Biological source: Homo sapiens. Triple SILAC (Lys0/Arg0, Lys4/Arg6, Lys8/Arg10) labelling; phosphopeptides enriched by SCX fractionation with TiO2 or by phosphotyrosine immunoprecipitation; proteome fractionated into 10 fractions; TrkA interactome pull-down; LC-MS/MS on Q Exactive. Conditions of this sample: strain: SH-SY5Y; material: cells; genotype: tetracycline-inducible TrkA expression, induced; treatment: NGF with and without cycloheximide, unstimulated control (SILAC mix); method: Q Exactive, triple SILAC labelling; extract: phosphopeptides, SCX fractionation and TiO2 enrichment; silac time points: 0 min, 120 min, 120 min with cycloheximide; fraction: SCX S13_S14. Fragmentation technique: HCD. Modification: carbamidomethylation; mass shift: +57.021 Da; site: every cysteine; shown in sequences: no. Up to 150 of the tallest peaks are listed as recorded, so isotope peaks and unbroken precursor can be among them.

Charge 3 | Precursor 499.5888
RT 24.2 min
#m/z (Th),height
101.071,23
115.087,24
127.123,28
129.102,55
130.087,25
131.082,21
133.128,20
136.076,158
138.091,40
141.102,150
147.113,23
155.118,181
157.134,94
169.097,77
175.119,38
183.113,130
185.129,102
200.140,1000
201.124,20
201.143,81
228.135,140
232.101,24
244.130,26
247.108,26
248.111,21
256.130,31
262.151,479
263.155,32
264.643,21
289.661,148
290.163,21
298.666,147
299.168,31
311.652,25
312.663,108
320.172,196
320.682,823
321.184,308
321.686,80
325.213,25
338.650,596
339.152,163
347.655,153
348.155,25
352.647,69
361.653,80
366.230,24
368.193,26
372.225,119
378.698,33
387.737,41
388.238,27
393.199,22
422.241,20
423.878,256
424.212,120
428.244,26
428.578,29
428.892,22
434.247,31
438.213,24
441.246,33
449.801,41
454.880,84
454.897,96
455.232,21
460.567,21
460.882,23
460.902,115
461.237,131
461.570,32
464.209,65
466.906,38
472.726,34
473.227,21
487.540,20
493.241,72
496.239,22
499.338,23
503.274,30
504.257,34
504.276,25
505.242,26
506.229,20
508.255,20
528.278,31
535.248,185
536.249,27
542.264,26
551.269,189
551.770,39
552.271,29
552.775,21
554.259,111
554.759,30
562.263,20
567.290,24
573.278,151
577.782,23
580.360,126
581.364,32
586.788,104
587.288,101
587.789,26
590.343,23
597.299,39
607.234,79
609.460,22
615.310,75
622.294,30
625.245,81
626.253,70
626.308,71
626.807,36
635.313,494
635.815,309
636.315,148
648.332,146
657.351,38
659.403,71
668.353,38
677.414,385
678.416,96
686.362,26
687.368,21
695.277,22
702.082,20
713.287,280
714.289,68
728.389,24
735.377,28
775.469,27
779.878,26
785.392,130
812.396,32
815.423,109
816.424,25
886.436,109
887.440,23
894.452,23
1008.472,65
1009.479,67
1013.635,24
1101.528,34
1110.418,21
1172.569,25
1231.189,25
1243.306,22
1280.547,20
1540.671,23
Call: NIPASQTHLASDSR
ID confidence: confident
Could also be: none in contention
Formula: C61H101N21O23
Mass error: +4.4 ppm
Share of listed intensity explained: 36%
Bonds covered: 11 of 13
Observed mass: 1495.745 Da
Residues whose order the peaks leave open: S5-Q6, S11-D12
Fragment annotation: imm Q (101.071); y(1) (175.119); a(2) (200.140); a(2) iso1 (201.143); b(2) (228.135); int PAS (256.130); y(2) (262.151); y(2) iso1 (263.155); y(7)^2 (393.199); y(12)^3 (423.878); y(12)^3 iso1 (424.212); y(13)^3 (461.570); y(4) (464.209); y(5) (535.248); y(5) iso1 (536.249); y(10)-H2O^2 (542.264); y(10)^2 (551.269); y(10)^2 iso1 (551.770); y(10)^2 iso2 (552.271); y(10)^2 iso3 (552.775); y(11)-H2O^2 (577.782); y(11)^2 (586.788); y(11)^2 iso1 (587.288); y(11)^2 iso2 (587.789); int PASQTH (622.294); y(12)-H2O^2 (626.308); y(12)-H2O^2 iso1 (626.807); y(12)^2 (635.313); y(12)^2 iso1 (635.815); y(12)^2 iso2 (636.315); y(6) (648.332); y(7) (785.392); y(8) (886.436); y(8) iso1 (887.440); y(10) (1101.528); y(11) (1172.569)